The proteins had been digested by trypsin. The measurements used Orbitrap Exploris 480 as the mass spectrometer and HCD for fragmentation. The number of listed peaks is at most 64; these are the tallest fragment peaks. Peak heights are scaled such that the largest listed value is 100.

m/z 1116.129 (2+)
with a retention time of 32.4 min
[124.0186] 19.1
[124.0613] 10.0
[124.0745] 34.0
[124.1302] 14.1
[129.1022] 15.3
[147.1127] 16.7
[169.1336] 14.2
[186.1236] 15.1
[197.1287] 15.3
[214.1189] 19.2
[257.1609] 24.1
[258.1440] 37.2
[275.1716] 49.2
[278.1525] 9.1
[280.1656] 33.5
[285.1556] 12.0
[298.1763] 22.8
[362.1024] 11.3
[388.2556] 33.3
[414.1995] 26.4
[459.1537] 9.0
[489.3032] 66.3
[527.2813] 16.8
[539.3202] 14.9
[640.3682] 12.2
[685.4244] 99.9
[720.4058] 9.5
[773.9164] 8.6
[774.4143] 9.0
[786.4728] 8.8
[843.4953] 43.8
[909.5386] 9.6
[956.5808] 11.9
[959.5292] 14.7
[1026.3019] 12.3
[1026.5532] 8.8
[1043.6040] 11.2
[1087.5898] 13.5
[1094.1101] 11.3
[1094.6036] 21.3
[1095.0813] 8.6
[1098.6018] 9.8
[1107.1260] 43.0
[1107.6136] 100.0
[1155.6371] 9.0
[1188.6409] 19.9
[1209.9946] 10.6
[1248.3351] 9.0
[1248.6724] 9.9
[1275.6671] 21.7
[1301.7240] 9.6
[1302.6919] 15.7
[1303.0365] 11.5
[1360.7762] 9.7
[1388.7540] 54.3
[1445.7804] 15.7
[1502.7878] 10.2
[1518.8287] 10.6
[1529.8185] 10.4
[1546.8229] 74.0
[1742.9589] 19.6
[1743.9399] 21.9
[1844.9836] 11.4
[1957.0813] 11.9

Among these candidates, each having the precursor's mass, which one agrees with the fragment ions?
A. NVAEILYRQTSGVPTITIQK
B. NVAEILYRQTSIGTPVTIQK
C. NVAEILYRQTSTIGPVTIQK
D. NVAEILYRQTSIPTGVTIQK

The answer is B. Matched b and y ion counts: 18 for A, 25 for B, 21 for C and 20 for D.

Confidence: confident, 99%
Peak annotations: 129.1022 y1-H2O, 147.1127 y1, 169.1336 internal-PV-CO, 186.1236 a2, 197.1287 internal-PV, 214.1189 b2, 257.1609 a3, 258.1440 y2-NH3, 275.1716 y2, 280.1656 internal-TPV-H2O, 285.1556 b3, 298.1763 internal-TPV, 388.2556 y3, 414.1995 b4, 489.3032 y4, 527.2813 b5, 539.3202 internal-PVTIQ, 640.3682 b6, 685.4244 y6, 773.9164 b14^2, 774.4143 b14^2 isotope, 786.4728 y7, 843.4953 y8, 909.5386 y16^2, 956.5808 y9, 959.5292 b8, 1043.6040 y10, 1087.5898 b9, 1107.1260 precursor-H2O^2, 1107.6136 precursor-NH3^2, 1188.6409 b10, 1275.6671 b11, 1388.7540 b12, 1445.7804 b13, 1518.8287 a14, 1546.8229 b14, 1742.9589 b16, 1957.0813 b18